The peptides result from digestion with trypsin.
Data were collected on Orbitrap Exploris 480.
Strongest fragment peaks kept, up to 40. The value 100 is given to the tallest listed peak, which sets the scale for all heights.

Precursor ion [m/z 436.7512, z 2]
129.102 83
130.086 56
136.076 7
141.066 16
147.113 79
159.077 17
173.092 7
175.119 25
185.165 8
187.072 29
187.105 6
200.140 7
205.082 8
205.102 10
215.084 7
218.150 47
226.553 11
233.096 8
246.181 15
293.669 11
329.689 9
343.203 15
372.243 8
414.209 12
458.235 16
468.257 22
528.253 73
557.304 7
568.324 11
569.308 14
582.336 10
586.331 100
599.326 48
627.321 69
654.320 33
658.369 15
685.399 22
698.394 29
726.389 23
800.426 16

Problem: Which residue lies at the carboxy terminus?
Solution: K, that is, lysine.

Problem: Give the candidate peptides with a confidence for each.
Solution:
- RGAENVVK (confident)

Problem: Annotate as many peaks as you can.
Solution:
* 129.102 = y1-H2O
* 130.086 = y1-NH3
* 147.113 = y1
* 246.181 = y2
* 414.209 = b4
* 528.253 = b5
* 599.326 = a6
* 627.321 = b6
* 698.394 = a7
* 726.389 = b7

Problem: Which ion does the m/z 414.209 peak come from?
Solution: Assignment for m/z 414.209: b4, i.e. the first 4 residues (RGAE), charge 1+.